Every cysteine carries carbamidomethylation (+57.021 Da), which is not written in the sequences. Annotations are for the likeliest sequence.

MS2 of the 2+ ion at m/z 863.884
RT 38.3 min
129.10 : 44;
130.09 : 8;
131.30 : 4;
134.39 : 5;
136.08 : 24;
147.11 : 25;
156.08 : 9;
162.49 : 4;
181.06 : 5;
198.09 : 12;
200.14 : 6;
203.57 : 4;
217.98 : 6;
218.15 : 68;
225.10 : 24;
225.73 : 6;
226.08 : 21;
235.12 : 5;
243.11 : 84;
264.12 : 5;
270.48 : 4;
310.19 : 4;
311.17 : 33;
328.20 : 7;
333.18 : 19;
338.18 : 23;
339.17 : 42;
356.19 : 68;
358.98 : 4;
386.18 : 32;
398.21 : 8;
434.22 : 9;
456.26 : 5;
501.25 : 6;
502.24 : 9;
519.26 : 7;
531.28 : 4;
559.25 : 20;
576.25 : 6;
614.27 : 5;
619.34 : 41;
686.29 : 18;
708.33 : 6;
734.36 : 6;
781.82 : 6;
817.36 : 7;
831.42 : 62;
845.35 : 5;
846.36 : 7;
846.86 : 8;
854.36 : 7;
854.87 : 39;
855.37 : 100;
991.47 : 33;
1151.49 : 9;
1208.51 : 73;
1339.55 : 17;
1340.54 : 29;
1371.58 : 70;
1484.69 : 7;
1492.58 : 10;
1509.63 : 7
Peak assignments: 147.11 [y1 +K]; 218.15 [y2 +A]; 333.18 [y3 +D]; 434.22 [y4 +T]; 619.34 [y6 +GK]; 734.36 [y7 +D]; 831.42 [y8 +P]; 991.47 [y9 +C]; 1151.49 [y10 +C]; 576.25 [y10(2+)]; 1208.51 [y11 +G]; 1371.58 [y12 +Y]; 686.29 [y12(2+)]; 243.11 [b2 +QN]; 356.19 [b3 +I]; 519.26 [b4 +Y]; 1509.63 [b13]; 129.10 [y1-H2O]; 130.09 [y1-NH3]; 200.14 [y2-H2O]; 225.10 [b2-H2O]; 226.08 [b2-NH3]; 338.18 [b3-H2O]; 339.17 [b3-NH3]; 501.25 [b4-H2O]; 502.24 [b4-NH3]; 559.25 [b5-NH3]; 1492.58 [b13-NH3]; 781.82 [b14-H2O(2+)]; 328.20 [a3]; 854.87 [p-H2O(2+)]; 855.37 [p-NH3(2+)]; 398.21 [int. PDGK]; 136.08 [imm Y]
Candidate: QNIYGCCPDGKTDAK
Confidence: 0.99
Runners-up: nothing close
Mods: only the fixed ones
Intensity explained: 80%
Backbone bonds with an ion: 12 of 14
Protein match: ShKT domain-containing protein (NEMVEDRAFT_v1g214461, A7SMA6)
Protein's organism: Nematostella vectensis
Measured neutral mass: 1725.753 Da

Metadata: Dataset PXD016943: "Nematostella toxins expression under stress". The sample derives from Nematostella vectensis. Recorded for this sample: material: whole polyps (3 females pooled); strain: North Carolina population; treatment: control (20 °C, normal conditions). Digestion was done with trypsin. The fragmentation method was HCD, and the measurements were made on Q Exactive.